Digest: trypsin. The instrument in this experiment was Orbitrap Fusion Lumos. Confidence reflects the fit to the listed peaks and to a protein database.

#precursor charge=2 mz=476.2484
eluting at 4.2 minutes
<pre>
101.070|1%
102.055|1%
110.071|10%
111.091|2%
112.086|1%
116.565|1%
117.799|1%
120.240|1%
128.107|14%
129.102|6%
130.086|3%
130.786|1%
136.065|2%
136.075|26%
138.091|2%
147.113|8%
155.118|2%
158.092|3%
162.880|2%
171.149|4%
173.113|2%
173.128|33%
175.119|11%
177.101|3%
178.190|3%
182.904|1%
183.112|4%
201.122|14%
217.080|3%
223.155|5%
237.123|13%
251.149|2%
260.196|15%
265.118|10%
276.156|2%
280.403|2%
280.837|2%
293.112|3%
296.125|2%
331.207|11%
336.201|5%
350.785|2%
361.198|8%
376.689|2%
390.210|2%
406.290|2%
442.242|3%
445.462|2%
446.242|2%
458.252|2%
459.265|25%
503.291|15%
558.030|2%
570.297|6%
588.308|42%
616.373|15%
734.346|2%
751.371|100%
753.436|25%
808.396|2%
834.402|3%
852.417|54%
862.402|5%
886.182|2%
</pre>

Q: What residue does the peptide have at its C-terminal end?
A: Arginine (R)

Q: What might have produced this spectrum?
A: VTYEQGVR
Match confidence: 99%

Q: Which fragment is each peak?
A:
101.070 immonium Q
102.055 immonium E
112.086 immonium R-NH3
136.075 immonium Y
158.092 y1-NH3
173.128 a2
175.119 y1
183.112 b2-H2O
201.122 b2
237.123 internal TY-CO
265.118 internal TY
293.112 internal YE
331.207 y3
442.242 y4-NH3
459.265 y4
570.297 y5-H2O
588.308 y5
734.346 y6-NH3
751.371 y6
834.402 y7-H2O
852.417 y7